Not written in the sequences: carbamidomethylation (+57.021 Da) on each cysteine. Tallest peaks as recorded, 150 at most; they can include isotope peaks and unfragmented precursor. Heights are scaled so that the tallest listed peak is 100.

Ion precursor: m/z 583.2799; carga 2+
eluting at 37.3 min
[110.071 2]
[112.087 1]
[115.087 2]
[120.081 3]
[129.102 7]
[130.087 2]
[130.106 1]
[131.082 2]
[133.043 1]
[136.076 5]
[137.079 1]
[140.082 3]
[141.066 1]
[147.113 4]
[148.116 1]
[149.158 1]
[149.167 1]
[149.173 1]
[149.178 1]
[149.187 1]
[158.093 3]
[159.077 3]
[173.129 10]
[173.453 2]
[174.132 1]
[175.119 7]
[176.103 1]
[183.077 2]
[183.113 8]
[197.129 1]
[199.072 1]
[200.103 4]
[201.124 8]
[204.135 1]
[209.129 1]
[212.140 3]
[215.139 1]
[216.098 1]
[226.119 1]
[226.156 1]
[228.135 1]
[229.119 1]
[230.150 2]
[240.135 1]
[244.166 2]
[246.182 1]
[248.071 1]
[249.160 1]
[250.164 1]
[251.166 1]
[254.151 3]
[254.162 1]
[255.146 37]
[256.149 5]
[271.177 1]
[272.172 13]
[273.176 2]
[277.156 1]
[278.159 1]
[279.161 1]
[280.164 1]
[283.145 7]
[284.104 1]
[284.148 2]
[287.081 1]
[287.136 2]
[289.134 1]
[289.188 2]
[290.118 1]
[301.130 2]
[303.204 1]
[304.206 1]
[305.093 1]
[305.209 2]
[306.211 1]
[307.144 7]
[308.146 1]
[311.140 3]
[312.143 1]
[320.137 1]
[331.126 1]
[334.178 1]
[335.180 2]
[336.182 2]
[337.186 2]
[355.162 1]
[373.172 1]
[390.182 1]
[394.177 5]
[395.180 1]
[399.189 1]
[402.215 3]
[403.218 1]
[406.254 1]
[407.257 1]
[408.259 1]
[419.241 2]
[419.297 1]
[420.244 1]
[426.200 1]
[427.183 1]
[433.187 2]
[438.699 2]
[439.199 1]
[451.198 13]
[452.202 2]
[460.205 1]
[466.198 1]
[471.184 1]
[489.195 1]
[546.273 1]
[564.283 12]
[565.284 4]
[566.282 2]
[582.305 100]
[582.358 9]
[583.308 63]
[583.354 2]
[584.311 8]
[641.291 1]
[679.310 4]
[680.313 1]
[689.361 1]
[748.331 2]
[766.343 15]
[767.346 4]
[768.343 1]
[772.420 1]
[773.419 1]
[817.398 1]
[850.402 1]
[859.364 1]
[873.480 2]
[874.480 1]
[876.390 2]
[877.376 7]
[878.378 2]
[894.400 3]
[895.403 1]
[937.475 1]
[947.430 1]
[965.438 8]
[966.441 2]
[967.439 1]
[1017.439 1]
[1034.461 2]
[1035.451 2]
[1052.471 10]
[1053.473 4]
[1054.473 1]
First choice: ISAQSDLGSCK (prob. 0.99)
Mods: only the fixed ones
Monoisotopic mass: 1164.5445 Da
Intensity explained: 35%
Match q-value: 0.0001
Peaks accounted for: 766.343 -> y7 | 451.198 -> y4 | 564.283 -> y5 | 1052.471 -> y10 | 173.129 -> a2 | 201.124 -> b2 | 965.438 -> y9 | 183.113 -> b2-H2O | 877.376 -> y8-NH3 | 129.102 -> y1-H2O | 307.144 -> y2 | 394.177 -> y3 | 679.310 -> y6 | 147.113 -> y1 | 565.284 -> y5 iso1 | 1053.473 -> y10 iso1 | 767.346 -> y7 iso1 | 200.103 -> int(AQ) | 894.400 -> y8 | 254.151 -> b3-H2O | 159.077 -> int(SA) | 131.082 -> int(SA-CO) | 876.390 -> y8-H2O | 287.136 -> int(SAQ) | 966.441 -> y9 iso1 | 438.699 -> y8-H2O 2+ | 433.187 -> y4-H2O | 878.378 -> y8-NH3 iso1 | 748.331 -> y7-H2O | 244.166 -> a3 | 130.087 -> y1-NH3 | 452.202 -> y4 iso1 | 1035.451 -> y10-NH3 | 1034.461 -> y10-H2O | 566.282 -> y5 iso2 | 680.313 -> y6 iso1 | 1054.473 -> y10 iso2 | 289.134 -> y2-H2O | 439.199 -> y8-H2O 2+ iso1 | 373.172 -> int(SDLG) | 287.081 -> int(GSC-H2O) | 133.043 -> immonium C(cam) | 331.126 -> int(QSD) | 768.343 -> y7 iso2 | 895.403 -> y8 iso1 | 130.106 -> y1-H2O iso1 | 148.116 -> y1 iso1 | 248.071 -> int(SC) | 308.146 -> y2 iso1 | 546.273 -> y5-H2O | 967.439 -> y9 iso2 | 216.098 -> int(QS) | 174.132 -> a2 iso1 | 947.430 -> y9-H2O | 395.180 -> y3 iso1 | 305.093 -> int(GSC) | 290.118 -> y2-NH3 | 141.066 -> int(SA-H2O) | 229.119 -> int(DL)

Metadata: The sample under study is from Fusobacterium nucleatum subsp. nucleatum ATCC 23726. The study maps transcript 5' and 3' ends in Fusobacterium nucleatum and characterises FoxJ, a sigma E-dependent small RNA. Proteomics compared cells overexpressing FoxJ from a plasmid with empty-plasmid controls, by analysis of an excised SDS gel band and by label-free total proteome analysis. Experimental condition: strain: ATCC 23726; material: cells; genome: NZ_CP028109.1. Proteins were digested with trypsin. MS instrument: Orbitrap Fusion | fragmentation: HCD.